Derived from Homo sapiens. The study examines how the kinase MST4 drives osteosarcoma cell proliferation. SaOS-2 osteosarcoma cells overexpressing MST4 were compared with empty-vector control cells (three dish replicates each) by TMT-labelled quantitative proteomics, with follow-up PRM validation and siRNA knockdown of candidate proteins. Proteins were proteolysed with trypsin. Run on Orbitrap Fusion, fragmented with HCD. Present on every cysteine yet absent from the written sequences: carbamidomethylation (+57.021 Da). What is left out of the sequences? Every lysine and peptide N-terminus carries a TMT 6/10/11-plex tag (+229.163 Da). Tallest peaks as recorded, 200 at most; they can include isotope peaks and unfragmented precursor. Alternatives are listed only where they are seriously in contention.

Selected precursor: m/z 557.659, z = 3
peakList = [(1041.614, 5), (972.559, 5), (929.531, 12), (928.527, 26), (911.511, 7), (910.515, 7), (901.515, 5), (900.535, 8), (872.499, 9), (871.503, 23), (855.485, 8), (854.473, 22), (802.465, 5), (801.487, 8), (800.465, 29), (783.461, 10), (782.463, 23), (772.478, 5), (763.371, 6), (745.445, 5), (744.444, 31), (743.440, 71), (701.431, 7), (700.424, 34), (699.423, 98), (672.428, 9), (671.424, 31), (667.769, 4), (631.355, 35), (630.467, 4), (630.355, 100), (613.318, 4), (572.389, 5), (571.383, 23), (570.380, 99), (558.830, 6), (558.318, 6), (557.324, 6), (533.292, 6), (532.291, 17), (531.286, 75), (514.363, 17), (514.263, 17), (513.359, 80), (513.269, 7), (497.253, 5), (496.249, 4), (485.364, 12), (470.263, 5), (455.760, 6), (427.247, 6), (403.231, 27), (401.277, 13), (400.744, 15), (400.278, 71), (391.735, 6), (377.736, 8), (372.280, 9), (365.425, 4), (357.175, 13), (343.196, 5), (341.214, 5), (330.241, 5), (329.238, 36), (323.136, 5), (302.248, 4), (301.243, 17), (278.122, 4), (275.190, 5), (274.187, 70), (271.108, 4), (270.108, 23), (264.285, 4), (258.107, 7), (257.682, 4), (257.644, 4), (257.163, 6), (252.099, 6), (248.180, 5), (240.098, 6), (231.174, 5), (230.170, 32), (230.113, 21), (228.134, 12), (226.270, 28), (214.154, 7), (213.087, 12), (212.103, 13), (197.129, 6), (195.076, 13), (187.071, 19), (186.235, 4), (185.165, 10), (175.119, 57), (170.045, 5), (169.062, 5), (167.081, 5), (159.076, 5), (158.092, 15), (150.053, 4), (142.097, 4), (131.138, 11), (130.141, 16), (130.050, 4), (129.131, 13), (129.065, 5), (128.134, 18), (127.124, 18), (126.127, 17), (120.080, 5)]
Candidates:
  VALGETQLVQEVR 99%
Modified residues: only the fixed ones; Elemental formula: C70[13C]4H128N19[15N]O23; Explained intensity: 83%; Cleavages seen: 12 of 12; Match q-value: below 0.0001; Protein's organism: Homo sapiens
Fragment annotation:
ion	m/z
y5	630.355
b4	570.380
b5	699.423
b3	513.359
y4	531.286
b2	400.278
y6	743.440
y2	274.187
y1	175.119
b1	329.238
y5 isotope	631.355
b5 isotope	700.424
intact tag	230.170
a5	671.424
y6 isotope	744.444
b6	800.465
y3	403.231
b7	928.527
b4 isotope	571.383
b6-H2O	782.463
y7	871.503
y7-NH3	854.473
int TQ	230.113
int GE	187.071
reporter	128.134
reporter	127.124
reporter	126.127
y4-NH3	514.263
y4 isotope	532.291
b3 isotope	514.363
a1	301.243
reporter	130.141
y1-NH3	158.092
int VQE	357.175
reporter	129.131
int TQ-H2O	212.103
int VQ	228.134
b7 isotope	929.531
a3	485.364
reporter	131.138
b6-H2O isotope	783.461
a2	372.280
y7 isotope	872.499
a5 isotope	672.428
a7	900.535
b7-H2O	910.515
b5 2nd isotope	701.431
int QE	258.107
b7-H2O isotope	911.511
y2-NH3	257.163
y7-H2O 2+	427.247
int QE-H2O	240.098
y4 2nd isotope	533.292
a6	772.478
b8	1041.614
b1 isotope	330.241
b4 2nd isotope	572.389
int GE-CO	159.076
int LVQE	470.263
y2 isotope	275.190
int GE-H2O	169.062
y6 2nd isotope	745.445
int TQL	343.196
intact tag isotope	231.174
a1 isotope	302.248